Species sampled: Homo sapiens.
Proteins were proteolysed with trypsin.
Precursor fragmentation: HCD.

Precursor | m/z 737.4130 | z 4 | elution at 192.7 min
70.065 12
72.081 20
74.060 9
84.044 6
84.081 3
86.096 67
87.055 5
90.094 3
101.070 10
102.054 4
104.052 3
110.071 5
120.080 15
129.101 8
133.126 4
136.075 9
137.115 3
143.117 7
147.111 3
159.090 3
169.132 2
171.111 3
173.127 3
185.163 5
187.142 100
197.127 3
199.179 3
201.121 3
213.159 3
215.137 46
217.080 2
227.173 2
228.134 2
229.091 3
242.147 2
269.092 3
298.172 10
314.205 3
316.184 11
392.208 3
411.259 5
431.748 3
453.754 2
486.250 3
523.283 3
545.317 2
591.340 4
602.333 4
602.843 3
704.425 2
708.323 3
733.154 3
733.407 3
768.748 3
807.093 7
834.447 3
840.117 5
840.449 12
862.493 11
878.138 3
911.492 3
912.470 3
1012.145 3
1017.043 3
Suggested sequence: TLTLVDTGIGMTKADLINNLGTIAKSGTK [0.45]; else TLTIVDTGIGMTKADLINNLGTIAKSGTK [0.45]
Leucine and isoleucine cannot be told apart here.
Peak identities (top candidate): immonium V = 72.081 | y1²⁺ = 74.060 | immonium K-NH3 = 84.081 | immonium L/I = 86.096 | immonium N = 87.055 | immonium M = 104.052 | y1-H2O = 129.101 | internal GI-CO = 143.117 | y1 = 147.111 | internal GI = 171.111 | internal LV-CO = 185.163 | a2 = 187.142 | b2-H2O = 197.127 | internal LI-CO = 199.179 | internal LV = 213.159 | b2 = 215.137 | internal DT = 217.080 | internal LI = 227.173 | internal IN = 228.134 | internal NN = 229.091 | b3-H2O = 298.172 | internal TLV = 314.205 | b3 = 316.184 | y4 = 392.208 | b4-H2O = 411.259 | y9²⁺ = 431.748 | y11²⁺ = 545.317 | y6 = 591.340 | y12²⁺ = 602.333 | y7 = 704.425 | parent-NH3⁴⁺ = 733.154 | parent-NH3⁴⁺+i = 733.407 | y23³⁺ = 768.748 | y24³⁺ = 807.093 | y25³⁺ = 840.117 | y25³⁺+i = 840.449 | y9 = 862.493 | y27³⁺ = 911.492 | y20²⁺ = 1017.043